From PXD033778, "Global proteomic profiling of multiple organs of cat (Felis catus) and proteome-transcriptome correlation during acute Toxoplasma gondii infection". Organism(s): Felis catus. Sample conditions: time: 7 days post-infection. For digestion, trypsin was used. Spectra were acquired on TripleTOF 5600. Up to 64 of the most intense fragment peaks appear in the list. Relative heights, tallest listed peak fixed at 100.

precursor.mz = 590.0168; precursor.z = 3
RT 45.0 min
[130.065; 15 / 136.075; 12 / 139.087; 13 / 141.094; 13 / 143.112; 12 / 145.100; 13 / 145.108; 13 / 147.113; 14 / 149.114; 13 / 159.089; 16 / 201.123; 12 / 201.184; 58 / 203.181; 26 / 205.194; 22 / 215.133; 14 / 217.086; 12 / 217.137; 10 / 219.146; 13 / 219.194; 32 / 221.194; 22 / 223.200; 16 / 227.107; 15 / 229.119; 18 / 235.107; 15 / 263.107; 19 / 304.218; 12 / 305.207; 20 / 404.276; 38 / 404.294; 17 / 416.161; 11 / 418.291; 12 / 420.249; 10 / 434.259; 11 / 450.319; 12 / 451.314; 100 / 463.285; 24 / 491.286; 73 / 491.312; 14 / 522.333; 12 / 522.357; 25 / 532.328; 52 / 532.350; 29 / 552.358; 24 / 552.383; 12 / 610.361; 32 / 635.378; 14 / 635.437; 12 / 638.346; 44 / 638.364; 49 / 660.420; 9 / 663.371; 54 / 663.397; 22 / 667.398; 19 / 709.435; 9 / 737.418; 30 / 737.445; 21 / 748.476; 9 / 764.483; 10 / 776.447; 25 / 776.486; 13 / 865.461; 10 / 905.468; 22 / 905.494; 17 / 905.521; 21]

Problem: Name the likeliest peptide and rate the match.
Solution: (itraq8)-VQMLEVELAK(itraq8)
How sure: high, 99%
Not ruled out: nothing close

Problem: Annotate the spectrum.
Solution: y1 (451.314), y2 (522.357), y3 (635.437), y4 (764.483), b1 (404.276), b2 (532.350), b3 (663.371), b4 (776.447), b5 (905.494), y8-NH3^2 (610.361), a3 (635.378)

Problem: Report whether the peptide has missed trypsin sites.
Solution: There are none.